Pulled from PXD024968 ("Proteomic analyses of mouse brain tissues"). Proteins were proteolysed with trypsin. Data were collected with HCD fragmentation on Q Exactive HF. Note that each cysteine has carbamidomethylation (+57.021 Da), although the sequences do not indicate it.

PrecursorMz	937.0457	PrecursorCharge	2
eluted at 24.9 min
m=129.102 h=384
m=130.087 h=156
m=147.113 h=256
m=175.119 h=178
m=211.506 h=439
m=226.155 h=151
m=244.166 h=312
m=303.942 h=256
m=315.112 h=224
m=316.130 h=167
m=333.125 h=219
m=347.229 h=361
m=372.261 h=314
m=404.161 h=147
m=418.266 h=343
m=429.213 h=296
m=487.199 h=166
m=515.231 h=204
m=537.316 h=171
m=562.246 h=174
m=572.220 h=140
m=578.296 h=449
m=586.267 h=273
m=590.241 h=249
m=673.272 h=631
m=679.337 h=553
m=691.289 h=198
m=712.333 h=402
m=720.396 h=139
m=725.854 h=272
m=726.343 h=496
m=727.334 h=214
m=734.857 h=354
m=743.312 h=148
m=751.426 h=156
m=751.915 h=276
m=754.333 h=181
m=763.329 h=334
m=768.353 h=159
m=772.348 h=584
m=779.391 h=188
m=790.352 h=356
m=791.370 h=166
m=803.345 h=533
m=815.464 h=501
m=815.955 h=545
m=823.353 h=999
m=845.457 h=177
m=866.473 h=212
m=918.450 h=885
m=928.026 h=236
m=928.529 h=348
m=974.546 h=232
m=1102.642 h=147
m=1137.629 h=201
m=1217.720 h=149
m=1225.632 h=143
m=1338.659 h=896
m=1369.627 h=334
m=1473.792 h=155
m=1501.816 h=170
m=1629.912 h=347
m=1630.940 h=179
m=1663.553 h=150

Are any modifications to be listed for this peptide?
Nope.

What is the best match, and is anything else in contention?
EWLVKPIRDQHVKPK
Confidence: near certain, 98%
Competing matches: none found

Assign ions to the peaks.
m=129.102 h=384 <y1-H2O>
m=130.087 h=156 <y1-NH3>
m=147.113 h=256 <y1>
m=175.119 h=178 <n/a>
m=211.506 h=439 <n/a>
m=226.155 h=151 <y2-H2O>
m=244.166 h=312 <y2>
m=303.942 h=256 <n/a>
m=315.112 h=224 <n/a>
m=316.130 h=167 <b2>
m=333.125 h=219 <n/a>
m=347.229 h=361 <n/a>
m=372.261 h=314 <y3>
m=404.161 h=147 <n/a>
m=418.266 h=343 <n/a>
m=429.213 h=296 <b3>
m=487.199 h=166 <n/a>
m=515.231 h=204 <n/a>
m=537.316 h=171 <n/a>
m=562.246 h=174 <n/a>
m=572.220 h=140 <n/a>
m=578.296 h=449 <n/a>
m=586.267 h=273 <n/a>
m=590.241 h=249 <n/a>
m=673.272 h=631 <n/a>
m=679.337 h=553 <n/a>
m=691.289 h=198 <n/a>
m=712.333 h=402 <n/a>
m=720.396 h=139 <n/a>
m=725.854 h=272 <n/a>
m=726.343 h=496 <n/a>
m=727.334 h=214 <n/a>
m=734.857 h=354 <n/a>
m=743.312 h=148 <n/a>
m=751.426 h=156 <b12^2+>
m=751.915 h=276 <n/a>
m=754.333 h=181 <n/a>
m=763.329 h=334 <n/a>
m=768.353 h=159 <n/a>
m=772.348 h=584 <n/a>
m=779.391 h=188 <n/a>
m=790.352 h=356 <n/a>
m=791.370 h=166 <n/a>
m=803.345 h=533 <n/a>
m=815.464 h=501 <b13^2+>
m=815.955 h=545 <n/a>
m=823.353 h=999 <n/a>
m=845.457 h=177 <n/a>
m=866.473 h=212 <n/a>
m=918.450 h=885 <n/a>
m=928.026 h=236 <precursor-H2O^2+>
m=928.529 h=348 <precursor-NH3^2+>
m=974.546 h=232 <n/a>
m=1102.642 h=147 <y9-H2O>
m=1137.629 h=201 <b9>
m=1217.720 h=149 <y10>
m=1225.632 h=143 <n/a>
m=1338.659 h=896 <n/a>
m=1369.627 h=334 <n/a>
m=1473.792 h=155 <n/a>
m=1501.816 h=170 <b12>
m=1629.912 h=347 <b13>
m=1630.940 h=179 <n/a>
m=1663.553 h=150 <n/a>

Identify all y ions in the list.
y1, y2, y3 and y10.

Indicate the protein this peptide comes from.
Titin (Ttn, A2ASS6), residues 13095 to 13109.